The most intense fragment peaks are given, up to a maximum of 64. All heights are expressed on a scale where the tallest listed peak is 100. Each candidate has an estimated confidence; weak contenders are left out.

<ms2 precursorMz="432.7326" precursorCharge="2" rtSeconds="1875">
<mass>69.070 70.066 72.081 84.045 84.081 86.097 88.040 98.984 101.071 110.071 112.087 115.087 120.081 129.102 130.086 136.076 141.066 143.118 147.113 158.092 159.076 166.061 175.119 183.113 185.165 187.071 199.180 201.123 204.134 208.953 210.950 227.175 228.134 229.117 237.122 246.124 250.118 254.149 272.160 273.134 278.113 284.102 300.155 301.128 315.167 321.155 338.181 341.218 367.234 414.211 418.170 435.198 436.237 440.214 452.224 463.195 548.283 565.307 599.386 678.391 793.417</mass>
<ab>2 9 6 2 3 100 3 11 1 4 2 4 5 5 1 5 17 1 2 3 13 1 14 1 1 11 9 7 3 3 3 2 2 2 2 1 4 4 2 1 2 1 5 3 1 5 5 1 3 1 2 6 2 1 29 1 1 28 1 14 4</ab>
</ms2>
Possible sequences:
- ADLINYR - 0.99
Modifications: none; Chemical formula: C38H61N11O12; Theoretical neutral mass: 863.4501 Da; Intensity explained: 71%; Bonds covered: 6 of 6; Protein match: Uncharacterized protein (PTTT1_LOCUS17746, A0A8J9SU37); Position in protein: 92-98; Organism: Phaeodactylum tricornutum; Neutral mass: 863.451 Da; Residues the ladder does not order: none
Fragment annotation: 86.097 = imm. L/I, 88.040 = imm. D, 112.087 = imm. R-NH3, 136.076 = imm. Y, 158.092 = y1-NH3, 159.076 = a2, 175.119 = y1, 187.071 = b2, 199.180 = int(LI-CO), 201.123 = int(DL-CO), 227.175 = int(LI), 228.134 = int(IN), 229.117 = int(DL), 250.118 = int(NY-CO), 272.160 = a3, 278.113 = int(NY), 300.155 = b3, 321.155 = y2-NH3, 338.181 = y2, 341.218 = int(LIN), 435.198 = y3-NH3, 452.224 = y3, 548.283 = y4-NH3, 565.307 = y4, 678.391 = y5, 793.417 = y6

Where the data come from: The sample derives from Phaeodactylum tricornutum. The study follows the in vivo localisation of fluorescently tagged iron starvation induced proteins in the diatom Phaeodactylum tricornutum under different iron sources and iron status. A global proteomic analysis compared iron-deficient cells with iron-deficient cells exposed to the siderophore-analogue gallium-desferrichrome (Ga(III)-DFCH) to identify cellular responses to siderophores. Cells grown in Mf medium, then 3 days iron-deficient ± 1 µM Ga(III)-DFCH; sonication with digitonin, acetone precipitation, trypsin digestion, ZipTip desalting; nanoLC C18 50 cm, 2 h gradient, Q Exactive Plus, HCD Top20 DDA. The sample: material: cells. Digest: trypsin. MS instrument: Q Exactive Plus.